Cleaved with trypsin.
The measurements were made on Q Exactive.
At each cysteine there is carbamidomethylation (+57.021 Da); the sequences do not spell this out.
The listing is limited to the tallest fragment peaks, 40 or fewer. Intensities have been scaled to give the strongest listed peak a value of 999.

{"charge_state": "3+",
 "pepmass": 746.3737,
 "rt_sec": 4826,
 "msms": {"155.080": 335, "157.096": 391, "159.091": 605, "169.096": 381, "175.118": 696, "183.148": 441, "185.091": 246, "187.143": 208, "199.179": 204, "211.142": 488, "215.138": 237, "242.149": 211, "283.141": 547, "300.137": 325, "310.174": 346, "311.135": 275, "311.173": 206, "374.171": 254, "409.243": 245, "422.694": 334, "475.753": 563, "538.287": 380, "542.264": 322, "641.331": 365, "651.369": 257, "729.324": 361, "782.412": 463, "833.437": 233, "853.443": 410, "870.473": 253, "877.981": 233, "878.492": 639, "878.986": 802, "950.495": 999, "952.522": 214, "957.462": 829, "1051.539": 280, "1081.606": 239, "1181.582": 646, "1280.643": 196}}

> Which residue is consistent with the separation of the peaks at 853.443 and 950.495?
Taking the difference yields 97.052, in agreement with proline (P), residue mass 97.053.

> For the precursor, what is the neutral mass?
That works out to 2236.099 Da: (m/z − 1.00728) × 3.

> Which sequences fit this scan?
#1 TKDEWSPLVGSSPAMLEVYK, very strong, 99%

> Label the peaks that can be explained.
| m/z | ion |
|---|---|
| 157.10 | internal VG |
| 159.09 | imm(W) |
| 169.10 | internal PA |
| 183.15 | internal PL-28 |
| 185.09 | internal SP |
| 211.14 | internal PL |
| 300.14 | internal PAM |
| 310.17 | y2 |
| 374.17 | b6^2+ |
| 409.24 | y3 |
| 422.69 | b7^2+ |
| 475.75 | y8^2+ |
| 538.29 | y4 |
| 542.26 | internal PAMLE |
| 641.33 | internal PAMLEV |
| 651.37 | y5 |
| 729.32 | b6-18 |
| 782.41 | y6 |
| 853.44 | y7 |
| 950.50 | y8 |
| 957.46 | b8 |
| 1181.58 | y11 |
| 1280.64 | y12 |

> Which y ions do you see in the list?
y2, y3, y4, y5, y6, y7, y8, y11 and y12.

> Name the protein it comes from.
Acetoacetate metabolism regulatory protein AtoC (atoC, A0A0K2G9H9), residues 137 to 156.